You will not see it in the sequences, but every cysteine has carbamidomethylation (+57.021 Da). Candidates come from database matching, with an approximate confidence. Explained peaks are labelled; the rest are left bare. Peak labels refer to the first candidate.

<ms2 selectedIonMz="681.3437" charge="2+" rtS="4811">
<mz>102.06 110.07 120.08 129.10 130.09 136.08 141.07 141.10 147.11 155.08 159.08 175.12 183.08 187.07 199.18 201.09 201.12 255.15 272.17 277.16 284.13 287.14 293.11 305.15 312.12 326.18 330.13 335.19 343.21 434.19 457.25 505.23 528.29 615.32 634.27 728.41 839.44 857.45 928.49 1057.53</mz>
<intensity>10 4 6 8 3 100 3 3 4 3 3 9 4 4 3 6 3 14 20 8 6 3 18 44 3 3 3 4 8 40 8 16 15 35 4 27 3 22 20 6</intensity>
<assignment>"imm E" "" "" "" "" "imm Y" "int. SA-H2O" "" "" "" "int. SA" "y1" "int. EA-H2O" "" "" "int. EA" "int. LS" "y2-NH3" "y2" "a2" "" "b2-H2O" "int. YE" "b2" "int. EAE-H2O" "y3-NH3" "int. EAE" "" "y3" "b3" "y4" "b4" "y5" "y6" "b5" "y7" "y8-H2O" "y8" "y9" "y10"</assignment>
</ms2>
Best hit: (fo)-LYEAELSANAPR
Estimated confidence: probable
Other contenders: none found
Elemental formula: C59H92N16O21; Bond coverage: 10 of 11; Protein match: Hydrazine synthase subunit alpha (kuste2861, Q1Q0T2); Position in protein: 749-760; Protein's organism: Kuenenia stuttgartiensis; Stretches of unproven order: L1-Y2

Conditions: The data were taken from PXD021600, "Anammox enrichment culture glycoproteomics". Species in the dataset: Candidatus Kuenenia stuttgartensis and Candidatus Brocadia sapporoensis. The study characterises the surface-layer protein glycosylation of anammox bacteria, mainly Ca. Kuenenia stuttgartiensis, using a new untargeted glycoproteomics approach that bins glycan masses from high-resolution shotgun proteomics data. Enrichment culture biomass and a gel-isolated putative surface-layer protein of Ca. Brocadia sapporoensis were analysed. Sample conditions: material: enrichment culture biomass. Protease for the digest: trypsin. The peptide ions were fragmented by HCD; the mass spectrometer was Q Exactive.